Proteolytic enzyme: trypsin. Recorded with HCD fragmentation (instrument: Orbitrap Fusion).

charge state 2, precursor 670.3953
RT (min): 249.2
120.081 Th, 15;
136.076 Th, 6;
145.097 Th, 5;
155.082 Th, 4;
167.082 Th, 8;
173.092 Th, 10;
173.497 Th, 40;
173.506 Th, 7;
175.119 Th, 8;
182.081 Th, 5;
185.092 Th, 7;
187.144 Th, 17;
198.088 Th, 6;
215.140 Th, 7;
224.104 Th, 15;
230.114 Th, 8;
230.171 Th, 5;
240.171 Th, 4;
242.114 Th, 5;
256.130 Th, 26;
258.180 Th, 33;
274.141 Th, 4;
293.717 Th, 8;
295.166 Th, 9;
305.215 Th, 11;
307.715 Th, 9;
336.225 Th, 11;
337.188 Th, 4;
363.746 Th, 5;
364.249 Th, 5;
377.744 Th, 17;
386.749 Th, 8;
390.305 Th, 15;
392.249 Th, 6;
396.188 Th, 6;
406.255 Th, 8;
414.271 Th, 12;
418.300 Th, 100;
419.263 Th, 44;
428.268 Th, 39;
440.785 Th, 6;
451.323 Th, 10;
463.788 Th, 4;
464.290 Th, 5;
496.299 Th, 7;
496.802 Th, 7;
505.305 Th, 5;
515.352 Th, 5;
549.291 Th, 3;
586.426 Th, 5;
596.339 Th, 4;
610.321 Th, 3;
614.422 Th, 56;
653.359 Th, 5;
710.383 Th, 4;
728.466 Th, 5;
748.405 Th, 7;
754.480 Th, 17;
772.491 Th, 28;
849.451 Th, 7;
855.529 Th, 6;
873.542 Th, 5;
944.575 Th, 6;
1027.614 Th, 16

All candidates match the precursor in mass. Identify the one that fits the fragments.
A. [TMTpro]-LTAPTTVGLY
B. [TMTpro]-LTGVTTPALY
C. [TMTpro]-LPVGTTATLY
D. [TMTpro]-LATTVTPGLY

C, which is [TMTpro]-LPVGTTATLY. The b and y ions that match come to 4 for A, 3 for B, 8 for C and 3 for D.

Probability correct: 0.99
Fragment annotation: 136.076 = Imm-Y; 182.081 = y1; 256.130 = internal TTA-18; 274.141 = internal TTA; 295.166 = y2; 305.215 = whole tag; 390.305 = a1; 418.300 = b1; 515.352 = b2; 586.426 = a3; 614.422 = b3; 754.480 = b5-18; 772.491 = b5; 855.529 = b6-18; 873.542 = b6; 944.575 = b7; 1027.614 = b8-18